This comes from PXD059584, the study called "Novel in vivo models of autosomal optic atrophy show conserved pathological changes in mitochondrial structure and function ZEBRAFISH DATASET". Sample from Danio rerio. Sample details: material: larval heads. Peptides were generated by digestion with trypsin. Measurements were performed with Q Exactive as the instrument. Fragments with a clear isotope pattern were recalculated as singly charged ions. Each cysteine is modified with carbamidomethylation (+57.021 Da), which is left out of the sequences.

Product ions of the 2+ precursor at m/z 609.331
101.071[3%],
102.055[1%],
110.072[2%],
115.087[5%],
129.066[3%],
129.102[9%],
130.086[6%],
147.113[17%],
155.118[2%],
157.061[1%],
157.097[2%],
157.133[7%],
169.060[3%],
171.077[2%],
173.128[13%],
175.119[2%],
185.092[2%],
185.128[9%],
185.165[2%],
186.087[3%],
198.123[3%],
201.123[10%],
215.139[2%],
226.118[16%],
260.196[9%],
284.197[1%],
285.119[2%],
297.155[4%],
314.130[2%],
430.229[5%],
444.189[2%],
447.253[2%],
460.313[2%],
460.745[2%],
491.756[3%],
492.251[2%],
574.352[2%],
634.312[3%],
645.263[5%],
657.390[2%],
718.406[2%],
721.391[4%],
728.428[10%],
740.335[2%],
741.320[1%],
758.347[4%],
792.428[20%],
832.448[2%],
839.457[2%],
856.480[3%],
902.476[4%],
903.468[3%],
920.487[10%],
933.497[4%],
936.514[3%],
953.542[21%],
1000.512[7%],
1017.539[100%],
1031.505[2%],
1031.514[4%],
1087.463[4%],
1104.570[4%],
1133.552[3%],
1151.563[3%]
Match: LSPQAM[+15.9949]NSIIK
Posterior probability: 99%
Other possibilities: -
Elemental formula: C52H92N14O17S | Calculated mass: 1216.6486 Da | Intensity explained: 75% | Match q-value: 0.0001 | Source protein: Sorcin (sri, F1R4I7) | Location: 128-138 | Taxon: Danio rerio | Observed mass: 1216.647 Da | Order not shown by the fragments: S8-I9
Peak labels: y1 = 147.11, y2 = 260.20, y4 = 460.31, y5 = 574.35, y6 = 721.39, y7 = 792.43, y8 = 920.49, y8 2+ = 460.75, y9 = 1017.54, y10 = 1104.57, b2 = 201.12, b7 = 758.35, y1-H2O = 129.10, y1-NH3 = 130.09, y6-CH4SO = 657.39, y7-CH4SO = 728.43, y8-H2O = 902.48, y9-CH4SO = 953.54, y9-NH3 = 1000.51, b7-H2O = 740.34, b7-NH3 = 741.32, a2 = 173.13, internal SP-CO = 157.10, internal SP = 185.09, internal PQ-CO = 198.12, internal PQ = 226.12, internal PQA = 297.16, internal PQAM[+15.9949] = 444.19, internal PQAM[+15.9949]NS = 645.26, immonium Q = 101.07